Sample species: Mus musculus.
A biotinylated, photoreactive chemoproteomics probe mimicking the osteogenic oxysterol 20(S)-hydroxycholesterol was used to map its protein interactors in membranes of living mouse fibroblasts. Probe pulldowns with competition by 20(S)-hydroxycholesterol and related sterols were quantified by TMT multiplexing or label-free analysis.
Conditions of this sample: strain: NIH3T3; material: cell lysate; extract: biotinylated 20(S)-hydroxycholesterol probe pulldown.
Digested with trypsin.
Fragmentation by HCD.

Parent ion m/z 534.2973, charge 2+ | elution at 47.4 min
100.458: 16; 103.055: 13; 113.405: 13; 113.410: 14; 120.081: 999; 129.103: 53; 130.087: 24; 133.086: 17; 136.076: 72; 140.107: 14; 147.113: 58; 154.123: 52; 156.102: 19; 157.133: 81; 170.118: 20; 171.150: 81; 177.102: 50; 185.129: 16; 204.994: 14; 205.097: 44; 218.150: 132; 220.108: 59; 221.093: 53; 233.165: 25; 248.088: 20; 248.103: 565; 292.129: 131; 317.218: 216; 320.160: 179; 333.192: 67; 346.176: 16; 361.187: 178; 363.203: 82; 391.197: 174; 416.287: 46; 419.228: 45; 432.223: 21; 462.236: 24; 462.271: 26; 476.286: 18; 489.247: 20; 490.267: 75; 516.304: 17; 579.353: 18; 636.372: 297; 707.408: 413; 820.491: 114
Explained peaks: imm(F) = 120.08, y1-H2O = 129.10, y1-NH3 = 130.09, imm(Y) = 136.08, y1 = 147.11, internal-LA-CO = 157.13, internal-LA = 185.13, y2 = 218.15, a2 = 220.11, internal-GY = 221.09, b2 = 248.10, internal-AGY = 292.13, y3 = 317.22, internal-GYV = 320.16, a3 = 333.19, b3 = 361.19, internal-AGYV = 391.20, y4 = 416.29, internal-GYVV = 419.23, b4 = 432.22, b5 = 489.25, y5 = 579.35, y6 = 636.37, y7 = 707.41, y8 = 820.49
Interpretation: (carb)-GFLAGYVVAK
Chance of being right: 85%
Monoisotopic mass: 1066.5811 Da; Error: -1.0 ppm; Intensity explained: 86%; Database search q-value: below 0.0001; Taxon: Mus musculus; Measured neutral mass: 1066.580 Da; Order not fixed by the main ion series: G1-F2